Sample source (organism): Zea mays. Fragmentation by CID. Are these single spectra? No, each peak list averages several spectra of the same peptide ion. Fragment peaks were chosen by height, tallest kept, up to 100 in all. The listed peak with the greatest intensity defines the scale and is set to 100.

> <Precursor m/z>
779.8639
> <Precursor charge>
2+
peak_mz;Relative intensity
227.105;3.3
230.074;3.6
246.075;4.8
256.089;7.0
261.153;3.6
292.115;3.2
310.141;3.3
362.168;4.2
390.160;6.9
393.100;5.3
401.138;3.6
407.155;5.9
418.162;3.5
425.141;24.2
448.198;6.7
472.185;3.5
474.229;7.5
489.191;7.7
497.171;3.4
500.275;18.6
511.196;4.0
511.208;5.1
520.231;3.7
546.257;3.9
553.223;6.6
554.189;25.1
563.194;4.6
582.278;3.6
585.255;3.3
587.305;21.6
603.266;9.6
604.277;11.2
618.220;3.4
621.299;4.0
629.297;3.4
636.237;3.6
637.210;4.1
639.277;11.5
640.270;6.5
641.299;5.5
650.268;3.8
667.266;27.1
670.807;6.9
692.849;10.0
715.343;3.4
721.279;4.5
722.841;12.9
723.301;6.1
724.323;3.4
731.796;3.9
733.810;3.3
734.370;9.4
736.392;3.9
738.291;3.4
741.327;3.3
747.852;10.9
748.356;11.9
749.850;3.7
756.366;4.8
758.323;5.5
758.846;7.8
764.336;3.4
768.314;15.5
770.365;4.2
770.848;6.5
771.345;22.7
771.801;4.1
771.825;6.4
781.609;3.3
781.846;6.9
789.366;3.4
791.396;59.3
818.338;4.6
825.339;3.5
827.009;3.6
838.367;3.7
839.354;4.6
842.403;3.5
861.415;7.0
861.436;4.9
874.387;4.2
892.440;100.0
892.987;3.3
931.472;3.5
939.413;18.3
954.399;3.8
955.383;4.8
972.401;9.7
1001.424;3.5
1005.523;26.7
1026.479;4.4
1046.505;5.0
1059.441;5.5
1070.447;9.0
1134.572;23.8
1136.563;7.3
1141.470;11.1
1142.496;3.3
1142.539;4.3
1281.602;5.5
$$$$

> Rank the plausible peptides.
GGYM[Oxidation]EITGFSPEVR (0.99)

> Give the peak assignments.
390.160 [int M[Oxidation]EI], 425.141 [b(4)], 497.171 [int GYM[Oxidation]E], 500.275 [y(4)], 553.223 [int YM[Oxidation]EI], 554.189 [b(5)], 587.305 [y(5)], 603.266 [b(6)-CH4SO], 639.277 [a(6)], 640.270 [a(6) 13C], 641.299 [y(11)²⁺], 667.266 [b(6)], 722.841 [y(12)²⁺], 734.370 [y(6)], 747.852 [precursor-CH4SO²⁺], 748.356 [precursor-CH4SO²⁺ 13C], 768.314 [b(7)], 770.848 [precursor-H2O²⁺], 771.345 [precursor-NH3²⁺], 791.396 [y(7)], 825.339 [b(8)], 892.440 [y(8)], 954.399 [b(9)-H2O], 972.401 [b(9)], 1005.523 [y(9)], 1059.441 [b(10)], 1134.572 [y(10)], 1281.602 [y(11)]

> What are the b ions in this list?
b4, b5, b6, b7, b8, b9 and b10.

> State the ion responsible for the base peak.
Ion: y(8). m/z: 892.440. Corresponds to the last 8 residues (TGFSPEVR), charge 1+.

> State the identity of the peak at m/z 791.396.
m/z 791.396 is due to y(7), that is, the last 7 residues (GFSPEVR), charge 1+.